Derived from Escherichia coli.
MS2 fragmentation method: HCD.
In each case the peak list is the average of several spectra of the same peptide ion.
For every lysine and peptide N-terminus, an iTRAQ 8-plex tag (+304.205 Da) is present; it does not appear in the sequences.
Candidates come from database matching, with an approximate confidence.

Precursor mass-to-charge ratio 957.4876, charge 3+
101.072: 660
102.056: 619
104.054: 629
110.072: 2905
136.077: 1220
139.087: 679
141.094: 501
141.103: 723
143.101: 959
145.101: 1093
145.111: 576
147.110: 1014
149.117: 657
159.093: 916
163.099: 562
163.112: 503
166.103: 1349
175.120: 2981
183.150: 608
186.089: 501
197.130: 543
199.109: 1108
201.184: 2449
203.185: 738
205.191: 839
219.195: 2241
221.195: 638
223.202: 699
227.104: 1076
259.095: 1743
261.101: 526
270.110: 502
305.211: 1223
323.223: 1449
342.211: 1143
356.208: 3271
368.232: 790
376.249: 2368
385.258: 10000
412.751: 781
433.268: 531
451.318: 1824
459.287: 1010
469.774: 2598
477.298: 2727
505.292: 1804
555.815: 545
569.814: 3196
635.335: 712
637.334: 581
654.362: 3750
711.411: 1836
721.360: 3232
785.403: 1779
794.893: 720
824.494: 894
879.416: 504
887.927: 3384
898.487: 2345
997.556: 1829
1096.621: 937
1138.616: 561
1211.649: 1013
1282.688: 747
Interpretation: ATPHINAEMGDFADVVLMPGDPLR
Conf.: 99%
Runners-up: nothing close
Formula: C119[13C]7H200N33[15N]O38S2 | Bonds covered: 18 of 23 | Order not fixed by the main ion series: P3-H4, G10-D11, P19-D21, P22-L23
Explained peaks:
102.056 imm E
104.054 imm M
110.072 imm H
175.120 y1
186.089 int(NA)
199.109 int(TP)
270.110 int(PGD)
305.211 cleaved tag
356.208 b4++
368.232 y3-NH3
376.249 b1
385.258 y3
412.751 b5++
459.287 b2-H2O
469.774 b6++
477.298 b2
505.292 b7++
569.814 b8++
635.335 b9++
637.334 y6-NH3
654.362 y6
711.411 b4
721.360 b11++
785.403 y7
794.893 b12++
824.494 b5
879.416 b14-NH3++
887.927 b14++
898.487 y8
997.556 y9
1096.621 y10
1138.616 b8
1211.649 y11
1282.688 y12